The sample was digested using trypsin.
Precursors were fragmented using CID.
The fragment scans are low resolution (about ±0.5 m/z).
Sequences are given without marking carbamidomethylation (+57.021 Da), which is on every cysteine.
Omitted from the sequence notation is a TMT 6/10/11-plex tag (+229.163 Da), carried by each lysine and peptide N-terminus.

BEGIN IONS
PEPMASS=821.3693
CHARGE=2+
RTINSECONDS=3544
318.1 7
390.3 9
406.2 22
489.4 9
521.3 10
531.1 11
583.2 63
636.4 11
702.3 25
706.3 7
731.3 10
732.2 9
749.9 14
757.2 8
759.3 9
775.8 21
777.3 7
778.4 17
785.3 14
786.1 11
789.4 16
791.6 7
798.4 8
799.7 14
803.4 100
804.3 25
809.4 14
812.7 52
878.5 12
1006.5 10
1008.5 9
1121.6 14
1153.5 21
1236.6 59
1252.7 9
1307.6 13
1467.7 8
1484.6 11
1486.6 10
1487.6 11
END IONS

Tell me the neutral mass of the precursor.
Neutral mass = 2 × (m/z − 1.00728) = 1640.724 Da.

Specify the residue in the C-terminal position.
Arginine (R).

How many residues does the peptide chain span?
11 residues long.

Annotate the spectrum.
406.2 = y3 +ACR, 521.3 = y4 +D, 1006.5 = y8, 1153.5 = y9 +F, 1252.7 = y10 +V, 390.3 = b1 +C, 489.4 = b2 +V, 636.4 = b3 +F, 878.5 = b5 +NQ, 1121.6 = b7 +NE, 1236.6 = b8 +D, 1307.6 = b9 +A, 1467.7 = b10 +C, 318.1 = y2-NH3, 812.7 = precursor-H2O²⁺

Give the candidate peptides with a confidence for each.
1. CVFNQNEDACR - 99%

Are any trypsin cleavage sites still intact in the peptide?
No site was missed.

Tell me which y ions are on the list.
y3, y4, y8, y9 and y10.

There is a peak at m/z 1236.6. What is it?
It is b8 at m/z 1236.6: the first 8 residues (CVFNQNED), charge 1+.

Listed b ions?
b1, b2, b3, b5, b7, b8, b9 and b10.